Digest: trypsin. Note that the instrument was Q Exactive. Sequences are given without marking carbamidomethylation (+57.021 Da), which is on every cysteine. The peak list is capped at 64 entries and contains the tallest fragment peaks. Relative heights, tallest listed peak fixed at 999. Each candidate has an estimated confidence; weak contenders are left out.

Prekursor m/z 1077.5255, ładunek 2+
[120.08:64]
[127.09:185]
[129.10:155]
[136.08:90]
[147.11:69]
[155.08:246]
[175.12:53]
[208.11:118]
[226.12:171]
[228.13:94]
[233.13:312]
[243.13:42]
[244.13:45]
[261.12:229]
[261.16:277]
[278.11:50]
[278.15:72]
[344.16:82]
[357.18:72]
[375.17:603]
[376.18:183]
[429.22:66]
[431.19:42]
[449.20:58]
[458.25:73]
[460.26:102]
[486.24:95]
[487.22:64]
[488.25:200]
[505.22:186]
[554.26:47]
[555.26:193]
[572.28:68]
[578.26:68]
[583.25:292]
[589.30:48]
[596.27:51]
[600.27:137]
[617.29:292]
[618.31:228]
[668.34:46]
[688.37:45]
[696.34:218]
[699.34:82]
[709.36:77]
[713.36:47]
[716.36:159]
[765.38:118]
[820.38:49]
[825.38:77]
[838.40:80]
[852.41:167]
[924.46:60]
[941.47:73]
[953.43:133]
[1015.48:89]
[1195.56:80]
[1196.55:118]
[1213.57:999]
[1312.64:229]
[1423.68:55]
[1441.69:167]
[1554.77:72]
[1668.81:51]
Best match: GPAPYNLEVPTYSFLEDNK, almost certain, 99%
Modified residues: none; Precursor mass error: +2.2 ppm; Intensity explained: 83%; Bonds covered: 15 of 18; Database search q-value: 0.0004; Residues the ladder does not order: G1-P2, P4-Y5, P10-T11
Annotated peaks: {"120.08": "immonium F", "127.09": "a2", "129.10": "y1-H2O", "136.08": "immonium Y", "147.11": "y1", "155.08": "b2", "208.11": "b3-H2O", "226.12": "b3", "228.13": "internal NL", "233.13": "internal PY-CO", "243.13": "internal LE", "244.13": "y2-NH3", "261.12": "internal PY", "261.16": "y2", "278.11": "internal YN", "357.18": "internal NLE", "375.17": "internal PYN", "376.18": "y3", "429.22": "internal PAPY", "449.20": "internal PTYS", "486.24": "b5", "487.22": "y4-H2O", "488.25": "internal PYNL", "505.22": "y4", "583.25": "b6-NH3", "596.27": "internal PTYSF", "617.29": "internal PYNLE", "618.31": "y5", "696.34": "b7-NH3", "709.36": "internal PTYSFL", "713.36": "b7", "716.36": "internal PYNLEV", "765.38": "y6", "825.38": "b8-NH3", "852.41": "y7", "941.47": "b9", "1015.48": "y8", "1195.56": "y10-H2O", "1196.55": "y10-NH3", "1213.57": "y10", "1312.64": "y11", "1423.68": "y12-H2O", "1441.69": "y12", "1554.77": "y13", "1668.81": "y14"}